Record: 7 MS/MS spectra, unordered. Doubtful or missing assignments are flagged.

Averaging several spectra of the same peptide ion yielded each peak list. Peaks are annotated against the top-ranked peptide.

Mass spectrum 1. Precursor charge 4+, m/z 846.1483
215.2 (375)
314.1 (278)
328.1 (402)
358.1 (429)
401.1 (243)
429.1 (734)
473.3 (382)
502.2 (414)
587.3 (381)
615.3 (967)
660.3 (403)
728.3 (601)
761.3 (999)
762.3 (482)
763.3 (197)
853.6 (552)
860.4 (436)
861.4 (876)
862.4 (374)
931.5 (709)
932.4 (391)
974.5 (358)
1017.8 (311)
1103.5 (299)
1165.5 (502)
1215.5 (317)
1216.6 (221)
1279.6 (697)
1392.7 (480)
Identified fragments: [(660.3, "y5+"), (761.3, "y6+"), (860.4, "y7+"), (931.5, "y8+"), (1165.5, "y10+"), (1279.6, "y11+"), (1392.7, "y12+"), (853.6, "y15++"), (1017.8, "y18++"), (861.4, "b7+"), (974.5, "b8+"), (1103.5, "b9+"), (502.2, "b4-H2O+"), (615.3, "b5-H2O+"), (728.3, "b6-H2O+"), (762.3, "y6+ isotope"), (862.4, "b7+ isotope"), (932.4, "y8+ isotope")]
Candidate sequences: {"EKM[Oxidation]DIIDLEDETIDAEILNSM[Oxidation]AVTNDHFK": "90%"}
Mods: oxidation on M3 and oxidation on M21 | Intensity explained: 71% | Residues the ladder does not order: E1-D7, D10-E11, T12-D14, A15-I17, S20-M21, N25-K29

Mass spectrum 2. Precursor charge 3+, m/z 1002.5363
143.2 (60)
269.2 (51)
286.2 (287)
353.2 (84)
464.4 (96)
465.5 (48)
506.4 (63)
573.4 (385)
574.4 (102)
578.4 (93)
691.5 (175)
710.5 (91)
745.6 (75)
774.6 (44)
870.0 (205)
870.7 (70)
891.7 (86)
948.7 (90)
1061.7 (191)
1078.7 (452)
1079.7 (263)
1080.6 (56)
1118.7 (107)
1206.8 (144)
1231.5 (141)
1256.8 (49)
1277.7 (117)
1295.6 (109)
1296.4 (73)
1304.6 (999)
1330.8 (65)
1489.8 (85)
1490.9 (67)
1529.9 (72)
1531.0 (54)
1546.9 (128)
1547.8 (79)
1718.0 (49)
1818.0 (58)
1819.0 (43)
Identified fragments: [(573.4, "y5+"), (710.5, "y6+"), (1078.7, "y10+"), (1206.8, "y12+"), (1277.7, "y13+"), (1489.8, "y15+"), (745.6, "y15++"), (1546.9, "y16+"), (1818.0, "y19+"), (1304.6, "y27++"), (870.0, "y27+++"), (286.2, "b3+"), (1529.9, "y16-NH3+"), (269.2, "b3-NH3+"), (891.7, "b19-H2O++"), (1256.8, "b27-H2O++"), (948.7, "a10+"), (1061.7, "a11+"), (1295.6, "y27-H2O++ or y27-NH3++"), (574.4, "y5+ isotope"), (1079.7, "y10+ isotope"), (1490.9, "y15+ isotope"), (1531.0, "y16-NH3+ isotope"), (1547.8, "y16+ isotope"), (1819.0, "y19+ isotope")]
Candidate sequences: {"EVGLPPGVLNIVTGLGPDAGAPLSAHPDVDK": "90%"}
Mods: none | Intensity explained: 78% | Residues the ladder does not order: E1-G3, P5-V12, T13-L15, P17-D18, G20-A21, P22-A25, P27-K31

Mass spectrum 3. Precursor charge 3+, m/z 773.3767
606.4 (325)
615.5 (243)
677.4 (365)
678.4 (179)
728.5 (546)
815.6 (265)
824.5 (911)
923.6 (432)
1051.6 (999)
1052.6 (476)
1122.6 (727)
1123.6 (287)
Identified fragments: [(606.4, "y5+"), (677.4, "y6+"), (824.5, "y7+"), (923.6, "y8+"), (1051.6, "y10+"), (1122.6, "y11+"), (615.5, "b7+"), (728.5, "b8+"), (815.6, "b9+"), (678.4, "y6+ isotope"), (1052.6, "y10+ isotope"), (1123.6, "y11+ isotope")]
Candidate sequences: {"[Acetyl]-AGKGSATLSM[Oxidation]AYAGAVFADAC[Carbamidomethyl]LK": "75%", "AGK[Acetyl]GSATLSM[Oxidation]AYAGAVFADAC[Carbamidomethyl]LK": "10%"}
Too few site-determining ions to place the modification firmly.

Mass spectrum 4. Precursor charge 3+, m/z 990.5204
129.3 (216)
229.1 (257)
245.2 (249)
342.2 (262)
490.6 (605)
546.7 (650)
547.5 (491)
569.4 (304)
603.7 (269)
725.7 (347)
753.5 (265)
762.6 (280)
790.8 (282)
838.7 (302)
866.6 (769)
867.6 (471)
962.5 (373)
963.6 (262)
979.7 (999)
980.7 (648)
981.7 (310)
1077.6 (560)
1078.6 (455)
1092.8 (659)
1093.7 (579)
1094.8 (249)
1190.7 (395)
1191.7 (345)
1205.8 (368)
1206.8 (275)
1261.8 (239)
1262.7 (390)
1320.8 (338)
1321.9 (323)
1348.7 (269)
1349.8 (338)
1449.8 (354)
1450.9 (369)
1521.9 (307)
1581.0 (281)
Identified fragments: [(762.6, "y6+"), (962.5, "y8+"), (1077.6, "y9+"), (1190.7, "y10+"), (1261.8, "y11+"), (1348.7, "y12+"), (569.4, "b5+"), (753.5, "b7+"), (866.6, "b8+"), (979.7, "b9+"), (490.6, "b9++"), (1092.8, "b10+"), (1205.8, "b11+"), (603.7, "b11++"), (1320.8, "b12+"), (129.3, "y1-H2O+"), (725.7, "b13++ or y13++"), (867.6, "b8+ isotope"), (963.6, "y8+ isotope"), (980.7, "b9+ isotope"), (1078.6, "y9+ isotope"), (1093.7, "b10+ isotope"), (1191.7, "y10+ isotope"), (1206.8, "b11+ isotope"), (1321.9, "b12+ isotope")]
Candidate sequences: {"ALLRDPSILLLDEATSALDAESEHYVK": "99%"}
Mods: none | Intensity explained: 68% | Residues the ladder does not order: A1-D5, P6-S7, E13-T15, A20-E21, S22-K27

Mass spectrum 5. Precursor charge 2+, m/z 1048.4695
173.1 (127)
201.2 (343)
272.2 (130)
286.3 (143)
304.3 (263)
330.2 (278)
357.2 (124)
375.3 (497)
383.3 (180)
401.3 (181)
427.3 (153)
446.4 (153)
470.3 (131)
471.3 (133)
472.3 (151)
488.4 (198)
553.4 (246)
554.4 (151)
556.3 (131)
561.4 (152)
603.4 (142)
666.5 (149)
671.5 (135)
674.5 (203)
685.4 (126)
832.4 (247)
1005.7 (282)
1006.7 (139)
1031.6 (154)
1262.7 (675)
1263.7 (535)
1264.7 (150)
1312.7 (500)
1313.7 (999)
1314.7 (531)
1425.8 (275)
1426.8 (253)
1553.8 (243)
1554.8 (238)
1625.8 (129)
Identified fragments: [(556.3, "y4+"), (685.4, "y5+"), (832.4, "y6+"), (1262.7, "y10+"), (1425.8, "y11+"), (1553.8, "y13+"), (201.2, "b2+"), (330.2, "b3+"), (401.3, "b4+"), (472.3, "b5+"), (671.5, "b8+"), (1264.7, "b13+"), (383.3, "b4-H2O+"), (173.1, "a2+"), (1263.7, "y10+ isotope"), (1426.8, "y11+ isotope"), (1554.8, "y13+ isotope")]
Candidate sequences: {"AEEAAAGAYPSFVFEDYMK": "99%"}
Mods: none | Intensity explained: 43% | Residues the ladder does not order: A1-E2, G7-A8, P10-V13, D16-K19

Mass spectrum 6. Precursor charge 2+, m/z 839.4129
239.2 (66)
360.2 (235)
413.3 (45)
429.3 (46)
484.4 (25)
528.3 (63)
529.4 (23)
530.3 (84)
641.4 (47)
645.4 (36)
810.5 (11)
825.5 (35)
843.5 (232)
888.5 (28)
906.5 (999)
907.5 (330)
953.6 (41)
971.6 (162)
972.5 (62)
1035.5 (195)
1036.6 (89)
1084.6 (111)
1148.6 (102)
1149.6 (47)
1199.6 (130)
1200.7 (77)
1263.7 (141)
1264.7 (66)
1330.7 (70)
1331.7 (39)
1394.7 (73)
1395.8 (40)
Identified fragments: [(906.5, "y8+"), (1035.5, "y9+"), (1148.6, "y10+"), (1263.7, "y11+"), (1394.7, "y12+"), (530.3, "b5+"), (888.5, "y8-H2O+"), (907.5, "y8+ isotope"), (1036.6, "y9+ isotope"), (1149.6, "y10+ isotope"), (1264.7, "y11+ isotope"), (1395.8, "y12+ isotope")]
Candidate sequences: {"AVLMDLEPGTM[Oxidation]ESIR": "90%"}
Mods: oxidation on M11 | Intensity explained: 59% | Residues the ladder does not order: A1-L3, P8-R15

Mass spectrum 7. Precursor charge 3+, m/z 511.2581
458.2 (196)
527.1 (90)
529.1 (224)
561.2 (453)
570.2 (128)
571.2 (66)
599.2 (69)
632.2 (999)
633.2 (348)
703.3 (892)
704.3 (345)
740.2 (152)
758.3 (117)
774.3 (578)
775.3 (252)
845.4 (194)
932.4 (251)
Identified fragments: [(561.2, "y5+"), (632.2, "y6+"), (703.3, "y7+"), (774.3, "y8+"), (845.4, "y9+"), (932.4, "y10+"), (458.2, "b5+"), (529.1, "b6+"), (758.3, "b9+"), (740.2, "b9-H2O+"), (633.2, "y6+ isotope"), (704.3, "y7+ isotope"), (775.3, "y8+ isotope")]
Candidate sequences: {"AAVDTAASAAAAETSPK": "99%"}
Mods: none | Intensity explained: 93% | Residues the ladder does not order: A1-T5, E13-K17

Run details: Sample from Zea mays. Ions fragmented via HCD. Fragment masses are of low resolution, good to about 0.5 m/z.